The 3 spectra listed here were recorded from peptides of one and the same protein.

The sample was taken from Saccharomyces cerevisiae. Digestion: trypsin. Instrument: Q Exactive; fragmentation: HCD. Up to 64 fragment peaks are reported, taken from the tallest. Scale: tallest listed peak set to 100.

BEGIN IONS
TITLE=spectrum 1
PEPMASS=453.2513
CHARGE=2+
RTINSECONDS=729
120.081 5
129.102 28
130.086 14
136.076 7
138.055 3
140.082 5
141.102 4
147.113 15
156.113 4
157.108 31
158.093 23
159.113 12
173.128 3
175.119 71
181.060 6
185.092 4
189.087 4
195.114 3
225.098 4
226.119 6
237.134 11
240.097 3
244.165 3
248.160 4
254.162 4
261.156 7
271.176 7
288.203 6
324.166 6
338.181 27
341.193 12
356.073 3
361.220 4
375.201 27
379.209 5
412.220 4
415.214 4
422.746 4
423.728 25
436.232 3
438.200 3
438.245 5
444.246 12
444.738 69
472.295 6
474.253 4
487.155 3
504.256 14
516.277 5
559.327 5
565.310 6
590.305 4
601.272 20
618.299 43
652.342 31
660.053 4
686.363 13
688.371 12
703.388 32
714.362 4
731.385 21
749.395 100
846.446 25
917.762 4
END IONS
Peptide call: RPSYNIR
Probability: 0.99
Ion assignments: 175.12 y(1) +R, 288.20 y(2) +I, 565.31 y(4) +YN, 652.34 y(5) +S, 749.40 y(6) +P, 375.20 y(6)²⁺, 254.16 b(2) +RP, 341.19 b(3) +S, 504.26 b(4) +Y, 618.30 b(5) +N, 731.39 b(6) +I, 157.11 y(1)-H2O, 158.09 y(1)-NH3, 271.18 y(2)-NH3, 237.13 b(2)-NH3, 324.17 b(3)-NH3, 601.27 b(5)-NH3, 714.36 b(6)-NH3, 590.31 a(5), 703.39 a(6), 444.25 parent-H2O²⁺, 444.74 parent-NH3²⁺, 185.09 int(PS), 136.08 imm(Y)

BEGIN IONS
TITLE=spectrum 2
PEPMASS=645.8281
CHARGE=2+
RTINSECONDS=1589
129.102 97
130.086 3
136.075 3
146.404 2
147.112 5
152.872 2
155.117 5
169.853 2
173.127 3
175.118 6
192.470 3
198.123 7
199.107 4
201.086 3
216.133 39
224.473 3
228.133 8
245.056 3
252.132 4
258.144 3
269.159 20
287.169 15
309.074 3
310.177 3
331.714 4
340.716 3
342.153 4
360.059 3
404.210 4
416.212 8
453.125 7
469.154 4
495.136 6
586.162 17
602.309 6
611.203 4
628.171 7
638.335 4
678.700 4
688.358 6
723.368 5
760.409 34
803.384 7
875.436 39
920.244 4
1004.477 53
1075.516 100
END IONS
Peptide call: SKAEDIC(+57.02)NVVR
Probability: 0.99
Ion assignments: 175.12 y(1) +R, 760.41 y(6), 875.44 y(7) +D, 1004.48 y(8) +E, 1075.52 y(9) +A, 602.31 y(10)²⁺ +K, 216.13 b(2) +SK, 287.17 b(3) +A, 416.21 b(4) +E, 198.12 b(2)-H2O, 199.11 b(2)-NH3, 269.16 b(3)-H2O, 201.09 int(AE)

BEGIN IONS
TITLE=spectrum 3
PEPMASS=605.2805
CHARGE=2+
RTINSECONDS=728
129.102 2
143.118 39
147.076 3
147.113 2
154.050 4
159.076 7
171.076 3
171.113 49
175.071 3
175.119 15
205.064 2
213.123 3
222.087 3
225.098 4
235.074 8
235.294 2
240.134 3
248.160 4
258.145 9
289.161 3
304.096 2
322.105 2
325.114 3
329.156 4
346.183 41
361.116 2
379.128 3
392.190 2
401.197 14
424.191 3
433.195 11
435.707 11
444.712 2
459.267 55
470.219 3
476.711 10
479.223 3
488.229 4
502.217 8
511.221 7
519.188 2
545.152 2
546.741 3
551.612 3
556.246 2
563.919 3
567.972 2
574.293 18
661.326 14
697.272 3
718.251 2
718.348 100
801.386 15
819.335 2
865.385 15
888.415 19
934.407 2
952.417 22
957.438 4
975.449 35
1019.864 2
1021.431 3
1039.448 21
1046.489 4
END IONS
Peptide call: VASSM(+15.99)GSDIGNR
Probability: 0.99
Ion assignments: 175.12 y(1) +R, 289.16 y(2) +N, 346.18 y(3) +G, 459.27 y(4) +I, 574.29 y(5) +D, 661.33 y(6) +S, 718.35 y(7) +G, 865.39 y(8) +M(+15.99), 433.20 y(8)²⁺, 952.42 y(9) +S, 476.71 y(9)²⁺, 1039.45 y(10) +S, 171.11 b(2) +VA, 258.15 b(3) +S, 329.16 y(3)-NH3, 801.39 y(8)-CH4SO, 401.20 y(8)-CH4SO²⁺, 424.19 y(8)-H2O²⁺, 888.42 y(9)-CH4SO, 934.41 y(9)-H2O, 444.71 y(9)-CH4SO²⁺, 975.45 y(10)-CH4SO, 1021.43 y(10)-H2O, 511.22 y(10)-H2O²⁺, 1046.49 y(11)-CH4SO, 546.74 y(11)-H2O²⁺, 240.13 b(3)-H2O, 143.12 a(2), 147.08 int(SS-CO), 159.08 int(AS), 175.07 int(SS), 205.06 int(M(+15.99)G), 235.07 int(SM(+15.99)), 304.10 int(SSM(+15.99)-H2O), 322.11 int(SSM(+15.99)), 379.13 int(SSM(+15.99)G)

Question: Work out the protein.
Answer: RNA-binding protein NAB6 (NAB6, Q03735).

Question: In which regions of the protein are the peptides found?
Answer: VASSMGSDIGNR (642-653), SKAEDICNVVR (664-674), RPSYNIR (879-885).

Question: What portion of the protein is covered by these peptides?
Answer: covered=30; length=1134 residues; coverage=3%